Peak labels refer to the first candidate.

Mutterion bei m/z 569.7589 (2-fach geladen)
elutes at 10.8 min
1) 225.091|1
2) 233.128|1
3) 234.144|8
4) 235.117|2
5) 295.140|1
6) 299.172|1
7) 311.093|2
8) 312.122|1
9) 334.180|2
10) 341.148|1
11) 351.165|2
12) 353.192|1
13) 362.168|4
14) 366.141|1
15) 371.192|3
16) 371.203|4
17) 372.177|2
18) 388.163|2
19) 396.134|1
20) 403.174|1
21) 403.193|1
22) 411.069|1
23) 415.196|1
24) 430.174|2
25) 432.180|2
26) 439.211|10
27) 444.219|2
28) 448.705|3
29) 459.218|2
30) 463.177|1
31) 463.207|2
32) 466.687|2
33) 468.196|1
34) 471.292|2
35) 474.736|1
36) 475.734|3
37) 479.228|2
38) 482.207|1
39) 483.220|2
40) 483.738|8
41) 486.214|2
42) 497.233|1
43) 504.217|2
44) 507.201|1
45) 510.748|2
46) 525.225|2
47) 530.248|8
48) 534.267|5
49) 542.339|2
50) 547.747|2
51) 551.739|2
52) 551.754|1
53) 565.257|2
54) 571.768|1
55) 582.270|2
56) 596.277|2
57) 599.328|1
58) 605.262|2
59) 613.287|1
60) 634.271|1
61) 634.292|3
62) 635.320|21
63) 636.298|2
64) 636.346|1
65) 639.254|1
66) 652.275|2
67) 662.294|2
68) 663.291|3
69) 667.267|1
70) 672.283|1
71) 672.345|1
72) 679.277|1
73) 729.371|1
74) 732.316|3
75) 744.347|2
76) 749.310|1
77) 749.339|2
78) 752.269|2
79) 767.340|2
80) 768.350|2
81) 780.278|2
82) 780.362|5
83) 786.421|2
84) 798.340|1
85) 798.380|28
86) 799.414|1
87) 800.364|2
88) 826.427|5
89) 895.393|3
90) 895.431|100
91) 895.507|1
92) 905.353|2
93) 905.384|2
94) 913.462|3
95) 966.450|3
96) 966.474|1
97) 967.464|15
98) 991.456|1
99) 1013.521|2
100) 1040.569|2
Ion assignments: {"y2+ +SK": 234.14, "y3+ +H": 371.20, "y4+ +Y": 534.27, "y5+ +T": 635.32, "y6+ +Y": 798.38, "y7+ +P": 895.43, "y8+ +A": 966.47, "y8++": 483.74, "b4+": 341.15, "b5+ +Y": 504.22, "b6+ +T": 605.26, "b8+ +YH": 905.38, "y3-H2O+": 353.19, "y6-H2O+": 780.36, "y7-H2O++": 439.21, "y8-H2O++": 474.74, "internal-YHS": 388.16, "internal-PYTYH": 662.29}
Best candidate: GDAPYTYHSK, probability 0.99
PTMs: none; Molecular formula: C51H71N13O17; Calculated mass: 1137.5091 Da; Precursor mass error: -5.1 ppm; Intensity explained: 55%; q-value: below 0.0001; Organism: Flavobacterium johnsoniae; Measured neutral mass: 1137.503 Da; Residues whose order the peaks leave open: G1-D2, S9-K10

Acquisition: Species: Flavobacterium johnsoniae. Sample details: medium: CYE medium. The proteins had been digested by trypsin. Instrument = timsTOF Pro.